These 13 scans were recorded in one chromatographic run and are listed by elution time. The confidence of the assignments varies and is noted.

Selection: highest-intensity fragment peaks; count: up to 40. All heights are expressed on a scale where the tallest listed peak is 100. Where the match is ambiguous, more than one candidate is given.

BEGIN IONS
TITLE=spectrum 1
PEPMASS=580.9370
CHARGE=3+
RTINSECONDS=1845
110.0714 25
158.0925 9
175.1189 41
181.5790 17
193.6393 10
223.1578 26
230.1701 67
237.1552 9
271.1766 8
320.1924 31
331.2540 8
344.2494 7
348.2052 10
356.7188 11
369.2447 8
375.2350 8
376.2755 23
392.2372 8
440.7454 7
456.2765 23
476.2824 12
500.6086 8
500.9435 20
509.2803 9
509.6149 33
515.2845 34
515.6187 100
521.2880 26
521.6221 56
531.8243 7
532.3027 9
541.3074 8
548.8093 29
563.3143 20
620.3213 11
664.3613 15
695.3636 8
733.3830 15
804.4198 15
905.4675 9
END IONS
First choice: (tmt)-RSPS(ph)TAS(ph)TSTSLR isolated at M+1 (confidence 0.90)
Calculated mass: 1738.7855 Da
Cleavages seen: 7 of 12
Peak assignments: 158.0925 y1-NH3+; 175.1189 y1+; 193.6393 b1++; 230.1701 intact tag; 237.1552 b2++; 271.1766 y2-NH3+; 320.1924 b4-H3PO4++; 375.2350 y3+; 456.2765 b2-NH3+; 476.2824 y4+; 563.3143 y5+; 664.3613 y6+; 733.3830 y7-H3PO4+; 804.4198 y8-H3PO4+; 905.4675 y9-H3PO4+

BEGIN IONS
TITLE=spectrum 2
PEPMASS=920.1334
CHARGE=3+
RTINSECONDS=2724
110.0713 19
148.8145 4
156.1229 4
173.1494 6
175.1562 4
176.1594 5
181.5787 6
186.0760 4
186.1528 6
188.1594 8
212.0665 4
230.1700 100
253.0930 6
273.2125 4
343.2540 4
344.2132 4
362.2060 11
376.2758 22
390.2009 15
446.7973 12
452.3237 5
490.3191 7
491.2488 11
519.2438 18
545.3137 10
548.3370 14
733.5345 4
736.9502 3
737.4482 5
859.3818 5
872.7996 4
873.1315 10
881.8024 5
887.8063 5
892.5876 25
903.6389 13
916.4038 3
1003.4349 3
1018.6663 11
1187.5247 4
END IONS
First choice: (tmt)-C(cam)EPNEGSTT(ph)PSRNDGIK(tmt)K(tmt) isolated at M+1 (confidence 0.65); (tmt)-C(cam)EPNEGST(ph)TPSRNDGIK(tmt)K(tmt) isolated at M+1 (confidence 0.25)
The doubt is over which residue is modified.
Peak assignments (first sequence): 230.1700 intact tag; 362.2060 a1+; 376.2758 y1+; 390.2009 b1+; 452.3237 y4++; 491.2488 a2+; 519.2438 b2+; 733.5345 y2+; 736.9502 y9++; 737.4482 y9++ iso1; 859.3818 b5+; 903.6389 y4+; 916.4038 b6+; 1003.4349 b7+; 1018.6663 y5+; 1187.5247 b9-H3PO4+

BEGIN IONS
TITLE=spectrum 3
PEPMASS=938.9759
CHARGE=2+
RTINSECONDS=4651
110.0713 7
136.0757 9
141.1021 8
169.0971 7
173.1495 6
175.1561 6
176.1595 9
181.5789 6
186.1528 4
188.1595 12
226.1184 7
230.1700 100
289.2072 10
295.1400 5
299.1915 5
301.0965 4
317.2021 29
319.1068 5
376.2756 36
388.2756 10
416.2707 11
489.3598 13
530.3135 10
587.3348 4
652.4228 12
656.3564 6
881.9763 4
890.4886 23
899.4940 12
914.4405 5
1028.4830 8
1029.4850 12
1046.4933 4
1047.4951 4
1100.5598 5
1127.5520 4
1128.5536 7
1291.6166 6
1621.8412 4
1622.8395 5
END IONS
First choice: (tmt)-SVNGS(ph)EENVYLK(tmt) (confidence 0.99)
Calculated mass: 1875.9385 Da
Cleavages seen: 7 of 11
Peak assignments: 136.0757 imm Y; 230.1700 intact tag; 289.2072 a1+; 317.2021 b1+; 376.2756 y1+; 388.2756 a2+; 416.2707 b2+; 489.3598 y2+; 530.3135 b3+; 587.3348 b4+; 652.4228 y3+; 656.3564 b5-H3PO4+; 914.4405 b7-H3PO4+; 1028.4830 b8-H3PO4+; 1127.5520 b9-H3PO4+

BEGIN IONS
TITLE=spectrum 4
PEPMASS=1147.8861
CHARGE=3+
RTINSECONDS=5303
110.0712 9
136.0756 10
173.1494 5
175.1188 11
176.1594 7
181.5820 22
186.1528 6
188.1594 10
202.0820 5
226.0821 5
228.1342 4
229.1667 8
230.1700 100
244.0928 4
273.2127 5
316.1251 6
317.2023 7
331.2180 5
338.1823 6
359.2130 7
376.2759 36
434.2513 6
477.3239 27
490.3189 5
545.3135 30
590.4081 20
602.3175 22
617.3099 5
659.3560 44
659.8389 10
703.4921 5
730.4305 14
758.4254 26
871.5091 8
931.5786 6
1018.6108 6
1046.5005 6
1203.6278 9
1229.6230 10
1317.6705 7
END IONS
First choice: (tmt)-EEK(tmt)NEDNIS(ph)TS(ph)DTQNVSNNIITK(tmt) isolated at M+1 (confidence 0.20); (tmt)-EEK(tmt)NEDNIS(ph)TSDT(ph)QNVSNNIITK(tmt) isolated at M+1 (confidence 0.15); (tmt)-EEK(tmt)NEDNIS(ph)T(ph)SDTQNVSNNIITK(tmt) isolated at M+1 (confidence 0.15); (tmt)-EEK(tmt)NEDNIST(ph)S(ph)DTQNVSNNIITK(tmt) isolated at M+1 (confidence 0.10)
The doubt is over which residue is modified.
Peak assignments (first sequence): 230.1700 intact tag; 316.1251 internal-SNN; 331.2180 a1+; 359.2130 b1+; 376.2759 y1+; 477.3239 y2+; 590.4081 y3+; 602.3175 b6++; 703.4921 y4+; 931.5786 y6+; 1018.6108 y7+; 1203.6278 b6+; 1317.6705 b7+

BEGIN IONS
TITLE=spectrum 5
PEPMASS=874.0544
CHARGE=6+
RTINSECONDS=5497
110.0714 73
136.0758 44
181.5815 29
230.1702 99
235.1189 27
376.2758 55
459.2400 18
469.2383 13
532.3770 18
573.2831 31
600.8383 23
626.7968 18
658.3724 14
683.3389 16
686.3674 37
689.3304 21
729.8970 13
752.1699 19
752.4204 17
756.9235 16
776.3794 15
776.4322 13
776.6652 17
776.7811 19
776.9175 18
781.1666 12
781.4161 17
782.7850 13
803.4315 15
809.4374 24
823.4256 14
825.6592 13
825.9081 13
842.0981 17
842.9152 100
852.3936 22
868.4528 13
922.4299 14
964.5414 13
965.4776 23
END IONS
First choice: (tmt)-NDNIHNNSNINSYNIYPHS(ph)DIS(ph)S(ph)VAHDEFTHSSASINREK(tmt) (confidence 0.25); (tmt)-NDNIHNNSNINSYNIY(ph)PHS(ph)DISS(ph)VAHDEFTHSSASINREK(tmt) (confidence 0.10); (tmt)-NDNIHNNSNINSYNIY(ph)PHS(ph)DIS(ph)SVAHDEFTHSSASINREK(tmt) (confidence 0.10); (tmt)-NDNIHNNSNINSYNIY(ph)PHSDIS(ph)S(ph)VAHDEFTHSSASINREK(tmt) (confidence 0.05)
The doubt is over which residue is modified.
Peak assignments (first sequence): 110.0714 imm H; 136.0758 imm Y; 230.1702 intact tag; 376.2758 y1+; 459.2400 b2+; 469.2383 b6++; 573.2831 b3+; 626.7968 b9++; 658.3724 a4+; 683.3389 b10++; 686.3674 b4+; 729.8970 y11++; 803.4315 y12++; 823.4256 b5+; 922.4299 b14++

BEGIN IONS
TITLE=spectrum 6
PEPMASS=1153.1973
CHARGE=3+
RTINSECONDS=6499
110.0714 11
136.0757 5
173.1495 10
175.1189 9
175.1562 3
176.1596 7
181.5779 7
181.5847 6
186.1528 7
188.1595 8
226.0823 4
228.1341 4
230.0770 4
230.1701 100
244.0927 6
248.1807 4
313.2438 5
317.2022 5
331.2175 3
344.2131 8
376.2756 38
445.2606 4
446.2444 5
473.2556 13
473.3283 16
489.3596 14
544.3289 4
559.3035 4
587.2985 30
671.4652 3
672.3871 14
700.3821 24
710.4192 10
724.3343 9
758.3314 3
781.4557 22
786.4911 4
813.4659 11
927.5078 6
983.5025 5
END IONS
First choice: (tmt)-S(ph)ET(ph)EEDLDLERDEDK(tmt)HDAPPVIER isolated at M+2 (confidence 0.60)
Peak assignments: 110.0714 imm H; 175.1189 y1+; 230.1701 intact tag; 710.4192 y6+; 781.4557 y7+

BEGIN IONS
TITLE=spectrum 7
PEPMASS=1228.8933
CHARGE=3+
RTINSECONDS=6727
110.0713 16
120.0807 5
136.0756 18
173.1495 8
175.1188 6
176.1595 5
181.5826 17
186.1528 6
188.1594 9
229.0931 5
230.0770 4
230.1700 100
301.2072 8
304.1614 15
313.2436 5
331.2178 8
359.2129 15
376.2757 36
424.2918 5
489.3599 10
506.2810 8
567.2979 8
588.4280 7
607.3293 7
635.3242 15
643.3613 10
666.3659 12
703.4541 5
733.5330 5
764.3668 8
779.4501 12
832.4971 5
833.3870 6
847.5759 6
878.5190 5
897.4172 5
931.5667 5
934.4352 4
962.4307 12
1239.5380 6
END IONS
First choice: (tmt)-EFEES(ph)EYNQS(ph)IYNENDDIIDNK(tmt)K(tmt) isolated at M+1 (confidence 0.50); (tmt)-EFEES(ph)EYNQSIY(ph)NENDDIIDNK(tmt)K(tmt) isolated at M+1 (confidence 0.30)
The doubt is over which residue is modified.
Peak assignments (first sequence): 120.0807 imm F; 136.0756 imm Y; 230.1700 intact tag; 331.2178 a1+; 359.2129 b1+; 376.2757 y1+; 424.2918 y3++; 506.2810 b2+; 607.3293 a3+; 635.3242 b3+; 733.5330 y2+; 764.3668 b4+; 833.3870 b5-H3PO4+; 847.5759 y3+; 962.4307 b6-H3PO4+; 1239.5380 b8-H3PO4+

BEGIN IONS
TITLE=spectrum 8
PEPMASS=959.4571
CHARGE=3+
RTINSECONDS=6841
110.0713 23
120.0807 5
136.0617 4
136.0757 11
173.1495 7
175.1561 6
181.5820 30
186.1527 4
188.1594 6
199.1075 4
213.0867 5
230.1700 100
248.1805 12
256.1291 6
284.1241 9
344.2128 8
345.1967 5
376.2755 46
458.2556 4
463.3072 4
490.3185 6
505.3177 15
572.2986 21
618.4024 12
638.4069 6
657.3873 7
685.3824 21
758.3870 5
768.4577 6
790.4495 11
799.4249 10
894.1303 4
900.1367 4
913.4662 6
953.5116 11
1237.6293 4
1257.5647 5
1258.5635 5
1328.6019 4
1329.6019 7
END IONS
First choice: (tmt)-NNNINNNDDALVDS(ph)VYGDIEK(tmt) isolated at M+2 (confidence 0.95)
Calculated mass: 2873.3486 Da
Cleavages seen: 13 of 20
Peak assignments: 136.0757 imm Y; 230.1700 intact tag; 344.2128 b1+; 376.2755 y1+; 458.2556 b2+; 505.3177 y2+; 572.2986 b3+; 618.4024 y3+; 657.3873 a4+; 685.3824 b4+; 790.4495 y5+; 799.4249 b5+; 913.4662 b6+; 953.5116 y6+; 1257.5647 b9+; 1258.5635 b9+ iso1; 1328.6019 b10+; 1329.6019 b10+ iso1

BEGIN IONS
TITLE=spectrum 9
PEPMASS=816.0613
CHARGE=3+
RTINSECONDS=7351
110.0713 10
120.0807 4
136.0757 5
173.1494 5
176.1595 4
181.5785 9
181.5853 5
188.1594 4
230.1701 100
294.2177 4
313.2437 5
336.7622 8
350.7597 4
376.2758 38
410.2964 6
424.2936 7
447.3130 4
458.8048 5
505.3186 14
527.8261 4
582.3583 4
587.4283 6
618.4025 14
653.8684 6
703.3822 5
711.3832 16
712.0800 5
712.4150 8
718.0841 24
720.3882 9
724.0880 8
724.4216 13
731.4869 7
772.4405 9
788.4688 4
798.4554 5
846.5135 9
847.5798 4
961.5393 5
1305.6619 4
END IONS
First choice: (tmt)-K(tmt)LFS(ph)S(ph)S(ph)HDDILEK(tmt) (confidence 0.98)
Calculated mass: 2445.1604 Da
Cleavages seen: 9 of 12
Peak assignments: 110.0713 imm H; 120.0807 imm F; 230.1701 intact tag; 294.2177 b1++; 350.7597 b2++; 376.2758 y1+; 424.2936 b3++; 458.8048 b4-H3PO4++; 505.3186 y2+; 587.4283 b1+; 618.4025 y3+; 731.4869 y4+; 846.5135 y5+; 847.5798 b3+; 961.5393 y6+

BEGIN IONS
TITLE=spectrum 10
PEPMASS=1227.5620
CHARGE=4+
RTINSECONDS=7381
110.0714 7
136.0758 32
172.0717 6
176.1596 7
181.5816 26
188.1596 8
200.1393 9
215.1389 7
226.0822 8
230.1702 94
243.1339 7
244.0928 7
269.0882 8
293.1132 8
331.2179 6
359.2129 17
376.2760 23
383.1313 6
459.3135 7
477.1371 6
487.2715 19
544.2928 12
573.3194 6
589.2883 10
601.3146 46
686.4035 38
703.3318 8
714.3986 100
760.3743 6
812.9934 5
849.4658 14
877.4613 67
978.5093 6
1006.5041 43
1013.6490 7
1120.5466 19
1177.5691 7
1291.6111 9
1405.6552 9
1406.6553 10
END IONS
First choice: (tmt)-EQGGLYENGNNIEIVGEENIES(ph)DIS(ph)S(ph)K(tmt)DT(ph)NK(tmt)M(ox)K(tmt) (confidence 0.70)
Peak assignments: 136.0758 imm Y; 172.0717 internal-NG; 215.1389 internal-IE-CO; 226.0822 internal-EN-H2O; 230.1702 intact tag; 243.1339 internal-IE; 244.0928 internal-EN; 293.1132 internal-YE; 331.2179 a1+; 359.2129 b1+; 376.2760 y1+; 459.3135 y2-CH4SO+; 487.2715 b2+; 544.2928 b3+; 573.3194 a4+; 601.3146 b4+; 686.4035 a5+; 714.3986 b5+; 849.4658 a6+; 877.4613 b6+; 978.5093 a7+; 1006.5041 b7+; 1120.5466 b8+; 1177.5691 b9+; 1291.6111 b10+; 1405.6552 b11+; 1406.6553 b11+ iso1

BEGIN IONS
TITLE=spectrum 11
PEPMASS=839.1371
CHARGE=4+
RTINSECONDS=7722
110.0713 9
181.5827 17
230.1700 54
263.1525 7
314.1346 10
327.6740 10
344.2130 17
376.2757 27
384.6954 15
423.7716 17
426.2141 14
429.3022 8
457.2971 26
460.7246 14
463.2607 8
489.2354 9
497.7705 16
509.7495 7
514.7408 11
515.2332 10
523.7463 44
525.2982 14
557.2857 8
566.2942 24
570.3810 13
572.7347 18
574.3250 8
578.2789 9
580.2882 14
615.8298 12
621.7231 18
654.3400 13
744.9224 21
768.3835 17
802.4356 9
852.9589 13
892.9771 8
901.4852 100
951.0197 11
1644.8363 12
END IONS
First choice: (tmt)-ASHENT(ph)S(ph)GS(ph)LVPTDVLEWDRTVNK(tmt) (confidence 0.98)
Calculated mass: 3352.5185 Da
Cleavages seen: 11 of 23
Peak assignments: 110.0713 imm H; 230.1700 intact tag; 263.1525 b3++; 314.1346 internal-PTD; 327.6740 b4++; 376.2757 y1+; 384.6954 b5++; 423.7716 y5++; 426.2141 b6-H3PO4++; 525.2982 b3+; 574.3250 y7++; 621.7231 b9-H3PO4++; 654.3400 b4+; 744.9224 y10++; 768.3835 b5+; 802.4356 y11++; 852.9589 y12++; 892.9771 y13-NH3++; 901.4852 y13++; 951.0197 y14++

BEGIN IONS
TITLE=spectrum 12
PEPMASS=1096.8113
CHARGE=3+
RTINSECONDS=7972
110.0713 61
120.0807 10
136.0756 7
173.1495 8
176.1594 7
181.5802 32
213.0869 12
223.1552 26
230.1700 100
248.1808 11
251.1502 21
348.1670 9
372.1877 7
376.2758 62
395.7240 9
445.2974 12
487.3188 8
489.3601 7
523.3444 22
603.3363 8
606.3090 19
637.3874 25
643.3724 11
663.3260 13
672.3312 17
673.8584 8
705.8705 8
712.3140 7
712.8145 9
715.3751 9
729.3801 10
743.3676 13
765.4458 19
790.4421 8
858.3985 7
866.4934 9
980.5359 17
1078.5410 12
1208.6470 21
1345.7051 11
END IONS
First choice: (tmt)-TRSS(ph)FS(ph)S(ph)VDS(ph)NIIHIDNTQNFK(tmt) (confidence 0.50); (tmt)-TRS(ph)SFS(ph)S(ph)VDS(ph)NIIHIDNTQNFK(tmt) (confidence 0.35)
The doubt is over which residue is modified.
Peak assignments (first sequence): 110.0713 imm H; 120.0807 imm F; 223.1552 internal-IH-CO; 230.1700 intact tag; 251.1502 internal-IH; 376.2758 y1+; 395.7240 b5-H3PO4++; 487.3188 b2+; 523.3444 y2+; 637.3874 y3+; 643.3724 b4-H3PO4+; 765.4458 y4+; 790.4421 b5-H3PO4+; 866.4934 y5+; 980.5359 y6+; 1078.5410 y7-NH3+; 1208.6470 y8+; 1345.7051 y9+

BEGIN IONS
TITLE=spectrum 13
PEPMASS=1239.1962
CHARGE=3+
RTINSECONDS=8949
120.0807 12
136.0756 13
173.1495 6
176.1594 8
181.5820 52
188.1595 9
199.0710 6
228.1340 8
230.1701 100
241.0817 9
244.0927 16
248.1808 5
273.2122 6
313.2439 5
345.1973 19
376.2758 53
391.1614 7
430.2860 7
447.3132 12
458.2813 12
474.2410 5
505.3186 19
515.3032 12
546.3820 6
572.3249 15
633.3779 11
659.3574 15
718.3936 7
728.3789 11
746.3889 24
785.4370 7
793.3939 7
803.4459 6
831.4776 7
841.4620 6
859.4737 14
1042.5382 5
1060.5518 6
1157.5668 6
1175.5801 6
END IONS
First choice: (tmt)-DINSSISNNS(ph)EEINEFEIDS(ph)STS(ph)TQEK(tmt) (confidence 0.10); (tmt)-DINSSISNNS(ph)EEINEFEIDS(ph)STST(ph)QEK(tmt) (confidence 0.10); (tmt)-DINSSISNNS(ph)EEINEFEIDSS(ph)TS(ph)TQEK(tmt) (confidence 0.10); (tmt)-DINSSISNNS(ph)EEINEFEIDSS(ph)TST(ph)QEK(tmt) (confidence 0.05)
The doubt is over which residue is modified.
Peak assignments (first sequence): 120.0807 imm F; 228.1340 internal-IN; 230.1701 intact tag; 244.0927 internal-NE; 345.1973 b1+; 376.2758 y1+; 391.1614 internal-NEF; 430.2860 a2+; 458.2813 b2+; 505.3186 y2+; 572.3249 b3+; 633.3779 y3+; 659.3574 b4+; 718.3936 a5+; 728.3789 b5-H2O+; 746.3889 b5+; 803.4459 y5-H3PO4+; 831.4776 a6+; 841.4620 b6-H2O+; 859.4737 b6+; 1042.5382 b8-H2O+; 1060.5518 b8+; 1157.5668 b9-NH3+

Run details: Sample source (organism): Plasmodium falciparum 3D7. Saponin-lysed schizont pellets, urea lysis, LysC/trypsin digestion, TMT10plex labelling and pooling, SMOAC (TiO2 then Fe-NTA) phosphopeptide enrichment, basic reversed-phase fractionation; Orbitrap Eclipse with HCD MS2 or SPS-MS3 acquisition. Conditions of this sample: strain: 3D7 DiCre PP7-HA:loxP; material: schizonts (saponin-lysed parasite pellet); medium: RPMI 1640 with Albumax II in human erythrocytes; extract: SMOAC phosphopeptide enrichment, basic reversed-phase fractionation; tmt channels: vehicle (DMSO) vs rapamycin-induced PP7 disruption, 5 each; fraction: fraction 4. The peptides result from digestion with trypsin. Instrument: Orbitrap Eclipse (fragmentation by HCD).